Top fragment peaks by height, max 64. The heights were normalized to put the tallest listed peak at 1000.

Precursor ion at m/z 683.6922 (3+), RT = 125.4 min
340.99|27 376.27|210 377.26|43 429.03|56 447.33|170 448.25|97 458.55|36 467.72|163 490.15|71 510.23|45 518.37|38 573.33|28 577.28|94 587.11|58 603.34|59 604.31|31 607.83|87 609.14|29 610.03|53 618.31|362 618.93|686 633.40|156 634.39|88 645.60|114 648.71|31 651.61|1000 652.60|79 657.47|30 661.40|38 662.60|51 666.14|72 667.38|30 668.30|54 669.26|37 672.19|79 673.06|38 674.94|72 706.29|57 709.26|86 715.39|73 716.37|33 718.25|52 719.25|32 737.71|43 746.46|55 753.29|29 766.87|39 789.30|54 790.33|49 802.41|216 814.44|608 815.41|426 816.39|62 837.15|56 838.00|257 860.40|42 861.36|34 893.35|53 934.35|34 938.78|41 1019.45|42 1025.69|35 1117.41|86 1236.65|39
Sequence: (+229.16)-AMDPAVPNMM(+15.99)IDAAK(+229.16)
Reliability: 60%
Alternatives: (+229.16)-AMDPAVPNM(+15.99)MIDAAK(+229.16) (40%)
Too few site-determining ions to place the modification firmly.
Fragment ions for the first candidate: y1 376.27 | y2 447.33 | y3 518.37 | y4 633.40 | y5 746.46 | y9++ 618.31 | b5 715.39 | b6 814.44 | b8 1025.69 | b11++ 709.26 | y1 iso1 377.26 | b5 iso1 716.37

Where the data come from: Derived from Homo sapiens. The sample: run type: fraction series; strain: Jurkat; material: cells; health: T-cell acute lymphoblastic leukemia cell line; time: 4 hours; tmt channels: vehicle (DMSO) x3, ALV1 1 µM, ALV2 1 µM; fraction: 1. Protein cleavage by trypsin. Run on Orbitrap Fusion Lumos, fragmented with CID. Fragments were measured at unit resolution, so match them within 0.5 m/z.